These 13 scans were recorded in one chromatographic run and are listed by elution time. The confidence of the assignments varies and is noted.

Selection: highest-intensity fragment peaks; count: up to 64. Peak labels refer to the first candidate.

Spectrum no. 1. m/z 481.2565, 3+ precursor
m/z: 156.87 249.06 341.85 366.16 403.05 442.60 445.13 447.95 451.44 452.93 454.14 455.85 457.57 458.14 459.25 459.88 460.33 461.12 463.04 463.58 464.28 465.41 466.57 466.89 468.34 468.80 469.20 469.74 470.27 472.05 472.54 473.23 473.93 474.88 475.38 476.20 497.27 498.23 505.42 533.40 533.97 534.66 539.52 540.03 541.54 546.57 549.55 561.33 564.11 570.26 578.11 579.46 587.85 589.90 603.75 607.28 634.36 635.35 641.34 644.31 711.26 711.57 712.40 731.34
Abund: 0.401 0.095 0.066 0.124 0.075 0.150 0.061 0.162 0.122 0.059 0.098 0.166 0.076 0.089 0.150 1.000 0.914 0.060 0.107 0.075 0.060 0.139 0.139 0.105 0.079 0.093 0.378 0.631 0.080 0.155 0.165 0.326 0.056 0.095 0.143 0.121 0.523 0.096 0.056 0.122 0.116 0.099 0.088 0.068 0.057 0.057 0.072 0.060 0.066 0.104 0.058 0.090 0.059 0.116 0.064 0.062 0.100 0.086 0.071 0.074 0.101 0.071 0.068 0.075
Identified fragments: 497.27 is y5+; 249.06 is y5++; 731.34 is y7+ +PH; 366.16 is y7++; 460.33 is y9++ +ST; 711.26 is b4+; 473.23 is b6++ +PH; 570.26 is b8++ +PP; 589.90 is b9-H2O++; 634.36 is y6+ or b10++; 475.38 is precursor-H2O+++; 498.23 is y5+ iso1
Rank 1: (+304.21)-M(+15.99)ASTPHPPGAR - 85%
PTMs: a TMTpro tag on the N-terminus and oxidation on M1
Chemical formula: C55[13C]7H101N17[15N]2O18S

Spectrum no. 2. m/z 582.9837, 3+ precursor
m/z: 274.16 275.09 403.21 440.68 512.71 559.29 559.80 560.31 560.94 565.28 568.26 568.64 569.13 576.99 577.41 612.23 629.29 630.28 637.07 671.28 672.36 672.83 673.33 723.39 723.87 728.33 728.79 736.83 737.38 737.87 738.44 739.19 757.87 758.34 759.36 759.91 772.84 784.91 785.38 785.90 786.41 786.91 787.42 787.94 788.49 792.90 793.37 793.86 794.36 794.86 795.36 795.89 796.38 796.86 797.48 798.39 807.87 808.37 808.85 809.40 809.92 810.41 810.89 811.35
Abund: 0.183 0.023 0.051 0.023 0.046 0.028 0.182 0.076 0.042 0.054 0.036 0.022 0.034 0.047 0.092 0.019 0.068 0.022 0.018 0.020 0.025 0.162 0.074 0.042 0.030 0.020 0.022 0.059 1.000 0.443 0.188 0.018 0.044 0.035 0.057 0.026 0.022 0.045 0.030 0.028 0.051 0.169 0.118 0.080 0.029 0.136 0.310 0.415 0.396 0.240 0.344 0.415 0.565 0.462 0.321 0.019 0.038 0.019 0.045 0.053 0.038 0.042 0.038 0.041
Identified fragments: none made
Rank 1: not identified

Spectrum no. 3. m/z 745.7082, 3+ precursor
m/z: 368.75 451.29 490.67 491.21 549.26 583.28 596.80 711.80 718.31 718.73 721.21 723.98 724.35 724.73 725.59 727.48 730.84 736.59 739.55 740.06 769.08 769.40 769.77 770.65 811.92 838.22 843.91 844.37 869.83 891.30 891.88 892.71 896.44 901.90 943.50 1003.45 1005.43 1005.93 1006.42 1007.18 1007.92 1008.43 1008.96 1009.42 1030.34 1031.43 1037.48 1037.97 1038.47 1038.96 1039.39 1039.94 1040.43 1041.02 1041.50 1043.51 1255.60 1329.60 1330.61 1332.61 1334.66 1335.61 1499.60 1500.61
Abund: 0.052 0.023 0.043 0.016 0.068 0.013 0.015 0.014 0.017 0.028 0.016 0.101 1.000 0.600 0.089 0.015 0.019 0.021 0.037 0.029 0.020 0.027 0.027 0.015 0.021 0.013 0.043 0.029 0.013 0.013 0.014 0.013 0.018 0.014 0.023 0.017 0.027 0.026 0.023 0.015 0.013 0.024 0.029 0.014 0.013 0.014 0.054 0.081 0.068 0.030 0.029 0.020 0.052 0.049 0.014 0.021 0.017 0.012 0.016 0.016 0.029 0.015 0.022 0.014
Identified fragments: 451.29 is y1+ +K(+304.21); 736.59 is y3+ +ER; 368.75 is y3++; 843.91 is y11++; 549.26 is b2+ +(+304.21)-ED; 1043.51 is b6+; 1499.60 is b10+; 1500.61 is b10+ iso1
Rank 1: (+304.21)-EDTVFM(+15.99)PDEDERK(+304.21) - 90%
PTMs: a TMTpro tag on the N-terminus, oxidation on M6 and a TMTpro tag on K13
Chemical formula: C83[13C]14H153N19[15N]4O34S

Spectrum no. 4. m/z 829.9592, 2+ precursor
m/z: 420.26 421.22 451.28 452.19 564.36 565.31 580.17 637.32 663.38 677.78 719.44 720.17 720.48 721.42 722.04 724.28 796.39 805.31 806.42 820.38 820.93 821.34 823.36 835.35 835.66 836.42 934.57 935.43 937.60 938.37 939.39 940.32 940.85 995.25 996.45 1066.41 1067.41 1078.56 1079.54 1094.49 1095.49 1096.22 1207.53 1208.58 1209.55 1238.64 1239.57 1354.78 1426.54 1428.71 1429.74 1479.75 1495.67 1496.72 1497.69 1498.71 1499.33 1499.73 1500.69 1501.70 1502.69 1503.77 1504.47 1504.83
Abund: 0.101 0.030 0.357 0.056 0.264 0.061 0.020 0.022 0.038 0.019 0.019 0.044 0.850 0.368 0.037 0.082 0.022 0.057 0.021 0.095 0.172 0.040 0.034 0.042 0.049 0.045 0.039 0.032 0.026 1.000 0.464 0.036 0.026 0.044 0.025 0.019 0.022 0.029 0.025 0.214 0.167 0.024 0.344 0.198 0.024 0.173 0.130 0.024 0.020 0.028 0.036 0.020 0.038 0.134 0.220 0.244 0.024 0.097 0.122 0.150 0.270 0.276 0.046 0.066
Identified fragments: 451.28 is y1+ +K(+304.21); 564.36 is y2+ +I; 663.38 is y3+ +V; 720.48 is y4+ +G; 835.35 is y5+ +D; 934.57 is y6+ +V; 1078.56 is y8+ +GS; 1238.64 is y9+ +C(+57.02); 420.26 is b1+ +(+304.21)-D; 580.17 is b2+ +C(+57.02); 637.32 is b3+ +G; 724.28 is b4+ +S; 823.36 is b5+ +V; 938.37 is b6+ +D; 1094.49 is b8+ +GV; 1207.53 is b9+ +I; 805.31 is b5-H2O+; 820.38 is precursor-H2O++; 421.22 is b1+ iso1; 452.19 is y1+ iso1; 565.31 is y2+ iso1; 721.42 is y4+ iso1; 806.42 is b5-H2O+ iso1; 939.39 is b6+ iso1; 1079.54 is y8+ iso1; 1095.49 is b8+ iso1; 1208.58 is b9+ iso1; 1239.57 is y9+ iso1
Rank 1: (+304.21)-DC(+57.02)GSVDGVIK(+304.21) with an M+1 precursor - 90%
PTMs: a TMTpro tag on the N-terminus, carbamidomethylation on C2 and a TMTpro tag on K10
Chemical formula: C58[13C]14H122N14[15N]4O23S

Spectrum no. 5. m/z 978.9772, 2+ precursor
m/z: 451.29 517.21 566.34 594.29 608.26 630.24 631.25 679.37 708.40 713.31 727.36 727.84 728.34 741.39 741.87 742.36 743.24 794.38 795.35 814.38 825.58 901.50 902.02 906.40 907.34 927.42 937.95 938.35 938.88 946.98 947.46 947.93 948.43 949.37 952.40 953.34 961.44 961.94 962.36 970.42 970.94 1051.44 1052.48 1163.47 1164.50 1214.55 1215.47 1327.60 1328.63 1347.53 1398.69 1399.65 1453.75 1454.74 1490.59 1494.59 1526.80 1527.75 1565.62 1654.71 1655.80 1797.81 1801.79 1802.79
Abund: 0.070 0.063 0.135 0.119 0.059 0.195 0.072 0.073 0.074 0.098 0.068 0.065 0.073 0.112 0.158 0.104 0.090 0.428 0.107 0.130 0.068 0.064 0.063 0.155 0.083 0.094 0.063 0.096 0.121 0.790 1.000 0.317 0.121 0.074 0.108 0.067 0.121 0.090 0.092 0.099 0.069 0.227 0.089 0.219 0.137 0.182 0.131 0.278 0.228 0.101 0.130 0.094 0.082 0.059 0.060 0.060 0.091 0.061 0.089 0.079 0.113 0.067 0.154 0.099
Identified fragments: none made
Rank 1: unknown

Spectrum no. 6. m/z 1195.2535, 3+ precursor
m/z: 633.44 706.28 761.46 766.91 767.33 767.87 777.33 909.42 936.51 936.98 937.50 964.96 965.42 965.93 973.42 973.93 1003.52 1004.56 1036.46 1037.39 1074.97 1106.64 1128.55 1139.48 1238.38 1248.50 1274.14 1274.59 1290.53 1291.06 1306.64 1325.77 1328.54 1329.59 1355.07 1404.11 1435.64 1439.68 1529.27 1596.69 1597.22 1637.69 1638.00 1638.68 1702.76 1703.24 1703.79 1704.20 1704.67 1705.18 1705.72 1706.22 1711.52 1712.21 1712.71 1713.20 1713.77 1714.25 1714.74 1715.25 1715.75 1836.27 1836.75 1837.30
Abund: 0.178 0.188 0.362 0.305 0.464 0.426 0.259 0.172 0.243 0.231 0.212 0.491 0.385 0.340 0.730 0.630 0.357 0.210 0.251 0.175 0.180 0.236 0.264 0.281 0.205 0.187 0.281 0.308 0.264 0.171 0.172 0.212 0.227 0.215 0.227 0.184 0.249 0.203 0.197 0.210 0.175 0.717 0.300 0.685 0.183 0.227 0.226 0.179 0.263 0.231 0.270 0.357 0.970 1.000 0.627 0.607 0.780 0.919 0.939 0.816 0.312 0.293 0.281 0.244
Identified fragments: none made
Rank 1: no reliable match

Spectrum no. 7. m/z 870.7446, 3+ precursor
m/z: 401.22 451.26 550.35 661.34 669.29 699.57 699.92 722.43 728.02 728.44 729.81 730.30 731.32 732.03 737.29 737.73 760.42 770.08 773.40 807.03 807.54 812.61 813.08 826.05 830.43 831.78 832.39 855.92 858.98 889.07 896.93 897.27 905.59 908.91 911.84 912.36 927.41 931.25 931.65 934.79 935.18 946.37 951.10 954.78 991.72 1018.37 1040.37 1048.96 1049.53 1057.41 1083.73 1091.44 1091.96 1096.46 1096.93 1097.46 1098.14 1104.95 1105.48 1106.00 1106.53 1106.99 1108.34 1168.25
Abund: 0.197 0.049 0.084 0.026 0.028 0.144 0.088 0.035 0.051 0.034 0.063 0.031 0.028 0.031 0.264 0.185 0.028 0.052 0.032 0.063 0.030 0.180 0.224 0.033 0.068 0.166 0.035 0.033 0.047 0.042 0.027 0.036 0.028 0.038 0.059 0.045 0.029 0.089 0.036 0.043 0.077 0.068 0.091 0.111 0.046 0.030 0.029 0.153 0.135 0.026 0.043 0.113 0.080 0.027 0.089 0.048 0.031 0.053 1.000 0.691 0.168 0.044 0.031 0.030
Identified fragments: 401.22 is y4+; 830.43 is b11++; 1048.96 is b14++ +YC(+57.02)N; 699.92 is b14+++; 1105.48 is b15++ +L; 737.73 is b15+++; 813.08 is b17+++ +PE; 831.78 is b18+++ +G; 1096.93 is b15-H2O++ or b15-NH3++
Rank 1: (+304.21)-RAELIC(+57.02)C(+57.02)NHSNYC(+57.02)NLPEGV - 95%
PTMs: a TMTpro tag on the N-terminus, carbamidomethylation on C6, carbamidomethylation on C7 and carbamidomethylation on C13
Chemical formula: C102[13C]7H173N31[15N]2O35S3

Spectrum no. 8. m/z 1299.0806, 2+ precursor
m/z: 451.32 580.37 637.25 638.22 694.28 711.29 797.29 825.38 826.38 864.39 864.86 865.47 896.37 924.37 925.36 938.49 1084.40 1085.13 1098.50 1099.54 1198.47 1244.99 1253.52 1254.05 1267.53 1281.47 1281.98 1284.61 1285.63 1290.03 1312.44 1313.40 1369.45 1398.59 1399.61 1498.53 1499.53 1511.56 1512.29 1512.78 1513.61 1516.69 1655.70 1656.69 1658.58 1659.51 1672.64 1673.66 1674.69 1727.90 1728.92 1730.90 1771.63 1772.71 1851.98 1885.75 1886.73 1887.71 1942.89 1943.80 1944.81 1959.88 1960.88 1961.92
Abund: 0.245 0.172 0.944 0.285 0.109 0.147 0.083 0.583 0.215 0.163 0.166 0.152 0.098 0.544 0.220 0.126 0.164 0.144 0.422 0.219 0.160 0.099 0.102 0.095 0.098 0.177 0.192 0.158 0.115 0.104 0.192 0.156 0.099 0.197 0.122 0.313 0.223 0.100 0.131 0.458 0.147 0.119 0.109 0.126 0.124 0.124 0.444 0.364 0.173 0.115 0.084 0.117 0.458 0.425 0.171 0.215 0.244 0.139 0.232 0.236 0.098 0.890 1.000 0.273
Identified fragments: none made
Rank 1: unknown

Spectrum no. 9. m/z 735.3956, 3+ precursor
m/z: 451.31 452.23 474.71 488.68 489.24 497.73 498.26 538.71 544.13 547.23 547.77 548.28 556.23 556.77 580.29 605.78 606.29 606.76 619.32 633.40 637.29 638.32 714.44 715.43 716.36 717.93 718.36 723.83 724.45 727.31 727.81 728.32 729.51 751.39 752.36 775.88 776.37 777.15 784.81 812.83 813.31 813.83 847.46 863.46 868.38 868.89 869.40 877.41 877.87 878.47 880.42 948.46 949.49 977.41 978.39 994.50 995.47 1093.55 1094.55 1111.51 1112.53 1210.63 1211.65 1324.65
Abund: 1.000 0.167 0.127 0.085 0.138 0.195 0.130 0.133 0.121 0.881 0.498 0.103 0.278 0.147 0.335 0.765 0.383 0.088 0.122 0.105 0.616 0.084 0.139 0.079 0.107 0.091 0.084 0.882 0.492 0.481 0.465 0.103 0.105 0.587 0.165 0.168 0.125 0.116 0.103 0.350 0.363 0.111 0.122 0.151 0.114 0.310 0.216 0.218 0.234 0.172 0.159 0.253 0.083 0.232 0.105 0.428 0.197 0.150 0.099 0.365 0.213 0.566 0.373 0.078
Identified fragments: 451.31 is y1+ +K(+304.21); 580.29 is y2+ +E; 637.29 is y3+ +G; 751.39 is y4+ +N; 880.42 is y5+ +E; 994.50 is y6+ +N; 497.73 is y6++; 1093.55 is y7+ +V; 547.23 is y7++; 633.40 is b3+ +(+304.21)-NLT; 847.46 is b5+ +VD; 948.46 is b6+ +T; 1111.51 is b7+ +Y; 556.23 is b7++; 1210.63 is b8+ +V; 605.78 is b8++; 1324.65 is b9+ +N; 727.31 is b10++ +E; 784.81 is b11++ +N; 813.31 is b12++ +G; 877.87 is b13++ +E; 619.32 is y3-H2O+; 977.41 is y6-NH3+; 714.44 is b4-H2O+; 718.36 is b10-H2O++; 868.38 is b13-H2O++; 729.51 is precursor-H2O+++; 452.23 is y1+ iso1; 638.32 is y3+ iso1; 752.36 is y4+ iso1; 949.49 is b6+ iso1; 978.39 is y6-NH3+ iso1; 995.47 is y6+ iso1; 1094.55 is y7+ iso1; 1112.53 is b7+ iso1; 1211.65 is b8+ iso1
Rank 1: (+304.21)-NLTVDTYVNENGEK(+304.21) - 99%
PTMs: a TMTpro tag on the N-terminus and a TMTpro tag on K14
Chemical formula: C83[13C]14H156N20[15N]4O33

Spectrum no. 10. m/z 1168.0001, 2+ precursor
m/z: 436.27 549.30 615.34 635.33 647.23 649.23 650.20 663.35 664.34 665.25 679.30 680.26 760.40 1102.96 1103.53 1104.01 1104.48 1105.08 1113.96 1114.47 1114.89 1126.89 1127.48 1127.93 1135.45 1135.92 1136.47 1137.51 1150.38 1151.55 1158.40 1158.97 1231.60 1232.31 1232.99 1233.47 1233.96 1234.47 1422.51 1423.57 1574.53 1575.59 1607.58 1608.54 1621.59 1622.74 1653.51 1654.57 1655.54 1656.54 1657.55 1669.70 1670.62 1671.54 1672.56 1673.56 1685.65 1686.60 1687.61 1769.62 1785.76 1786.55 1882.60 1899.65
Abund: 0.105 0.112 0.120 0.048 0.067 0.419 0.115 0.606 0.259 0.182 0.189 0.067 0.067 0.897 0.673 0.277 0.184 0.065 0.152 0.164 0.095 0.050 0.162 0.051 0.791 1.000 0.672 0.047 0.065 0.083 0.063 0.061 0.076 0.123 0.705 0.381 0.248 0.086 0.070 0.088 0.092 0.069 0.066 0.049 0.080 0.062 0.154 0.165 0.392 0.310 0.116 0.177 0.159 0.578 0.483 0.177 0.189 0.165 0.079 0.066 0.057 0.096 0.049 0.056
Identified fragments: none made
Rank 1: no confident match

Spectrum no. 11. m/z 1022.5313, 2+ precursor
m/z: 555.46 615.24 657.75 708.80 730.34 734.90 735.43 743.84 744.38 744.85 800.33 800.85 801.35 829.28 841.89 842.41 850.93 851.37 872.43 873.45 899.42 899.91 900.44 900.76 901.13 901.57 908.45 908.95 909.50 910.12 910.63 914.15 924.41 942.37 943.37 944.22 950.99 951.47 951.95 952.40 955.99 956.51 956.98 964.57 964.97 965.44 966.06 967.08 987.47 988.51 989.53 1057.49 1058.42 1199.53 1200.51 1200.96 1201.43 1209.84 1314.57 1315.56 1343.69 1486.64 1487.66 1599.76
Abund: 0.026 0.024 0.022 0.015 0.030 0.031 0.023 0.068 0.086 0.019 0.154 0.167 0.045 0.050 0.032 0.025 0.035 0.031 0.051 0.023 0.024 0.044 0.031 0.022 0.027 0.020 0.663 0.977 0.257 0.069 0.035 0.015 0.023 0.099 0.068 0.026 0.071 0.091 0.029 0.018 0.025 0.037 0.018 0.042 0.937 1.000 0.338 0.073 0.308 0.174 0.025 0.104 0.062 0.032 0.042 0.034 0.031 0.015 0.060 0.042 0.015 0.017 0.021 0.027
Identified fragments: 730.34 is y7+; 1057.49 is y10+ +PDD; 555.46 is b2+ +(+304.21)-LH; 872.43 is b5+ +FGI; 987.47 is b6+ +D; 1199.53 is b8+ +PD; 1314.57 is b9+ +D; 1486.64 is b11+ +TA; 744.38 is b11++; 1599.76 is b12+ +I; 800.85 is b12++; 908.95 is b14++ +TD; 965.44 is b15++ +L; 942.37 is y9-H2O+; 873.45 is b5+ iso1; 943.37 is y9-H2O+ iso1; 988.51 is b6+ iso1; 1058.42 is y10+ iso1; 1315.56 is b9+ iso1
Rank 1: (+304.21)-LHFGIDPDDTAITDLP - 99%
PTMs: a TMTpro tag on the N-terminus
Chemical formula: C86[13C]7H143N19[15N]2O30

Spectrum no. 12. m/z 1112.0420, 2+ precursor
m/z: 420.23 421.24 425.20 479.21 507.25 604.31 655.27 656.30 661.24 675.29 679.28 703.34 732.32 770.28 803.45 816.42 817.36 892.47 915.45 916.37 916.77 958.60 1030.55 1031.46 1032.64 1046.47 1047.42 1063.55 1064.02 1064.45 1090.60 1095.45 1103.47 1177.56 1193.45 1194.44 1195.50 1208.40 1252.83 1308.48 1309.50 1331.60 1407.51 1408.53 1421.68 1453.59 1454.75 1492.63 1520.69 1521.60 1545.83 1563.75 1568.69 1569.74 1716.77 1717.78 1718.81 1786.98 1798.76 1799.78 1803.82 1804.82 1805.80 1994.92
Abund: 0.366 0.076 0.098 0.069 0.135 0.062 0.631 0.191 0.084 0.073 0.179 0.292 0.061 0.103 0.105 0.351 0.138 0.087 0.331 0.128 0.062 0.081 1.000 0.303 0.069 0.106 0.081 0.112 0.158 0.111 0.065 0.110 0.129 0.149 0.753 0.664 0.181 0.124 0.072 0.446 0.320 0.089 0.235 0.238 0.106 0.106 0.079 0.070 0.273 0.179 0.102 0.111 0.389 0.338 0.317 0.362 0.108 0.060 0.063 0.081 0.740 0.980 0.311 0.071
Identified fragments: 425.20 is y3+ +SYR; 655.27 is y5+ +TE; 770.28 is y6+ +D; 1046.47 is y8+ +FE; 1193.45 is y9+ +F; 1308.48 is y10+ +D; 1407.51 is y11+ +V; 1520.69 is y12+ +L; 1716.77 is y14+ +PV; 1803.82 is y15+ +S; 420.23 is b1+ +(+304.21)-D; 507.25 is b2+ +S; 604.31 is b3+ +P; 703.34 is b4+ +V; 816.42 is b5+ +L; 915.45 is b6+ +V; 1030.55 is b7+ +D; 1177.56 is b8+ +F; 1453.59 is b10+ +FE; 1568.69 is b11+ +D; 1798.76 is b13+ +TE; 479.21 is a2+; 675.29 is a4+; 421.24 is b1+ iso1; 656.30 is y5+ iso1; 817.36 is b5+ iso1; 916.37 is b6+ iso1; 1031.46 is b7+ iso1; 1047.42 is y8+ iso1; 1194.44 is y9+ iso1; 1309.50 is y10+ iso1; 1408.53 is y11+ iso1; 1454.75 is b10+ iso1; 1521.60 is y12+ iso1; 1569.74 is b11+ iso1; 1717.78 is y14+ iso1; 1799.78 is b13+ iso1; 1804.82 is y15+ iso1
Rank 1: (+304.21)-DSPVLVDFFEDTESYR - 99%
PTMs: a TMTpro tag on the N-terminus
Chemical formula: C94[13C]7H148N20[15N]2O34

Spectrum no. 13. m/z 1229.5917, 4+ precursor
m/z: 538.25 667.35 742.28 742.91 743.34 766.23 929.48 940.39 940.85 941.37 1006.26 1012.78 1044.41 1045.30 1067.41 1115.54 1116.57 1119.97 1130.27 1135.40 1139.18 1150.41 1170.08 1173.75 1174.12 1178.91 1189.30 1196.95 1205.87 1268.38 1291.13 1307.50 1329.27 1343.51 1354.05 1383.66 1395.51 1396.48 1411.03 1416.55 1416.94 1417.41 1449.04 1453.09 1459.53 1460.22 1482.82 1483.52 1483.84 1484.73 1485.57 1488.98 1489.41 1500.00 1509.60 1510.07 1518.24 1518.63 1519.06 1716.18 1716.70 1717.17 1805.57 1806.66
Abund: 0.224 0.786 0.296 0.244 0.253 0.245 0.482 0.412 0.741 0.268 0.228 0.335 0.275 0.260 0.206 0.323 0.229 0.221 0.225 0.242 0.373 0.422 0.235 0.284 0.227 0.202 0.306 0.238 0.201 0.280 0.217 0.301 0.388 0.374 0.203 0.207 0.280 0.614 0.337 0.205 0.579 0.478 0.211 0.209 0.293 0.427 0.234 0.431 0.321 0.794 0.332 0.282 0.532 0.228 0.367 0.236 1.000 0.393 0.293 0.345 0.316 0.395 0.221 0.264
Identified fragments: none made
Rank 1: not identified

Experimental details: Organism of origin: Macaca mulatta. Sample details: run type: fraction series; material: seminal fluid; mixed conditions: pre-THC, moderate THC, heavy THC and post-discontinuation samples plus pooled reference. Proteins were proteolysed with trypsin. Measured on Orbitrap Fusion. Fragment m/z values are accurate only to about 0.5.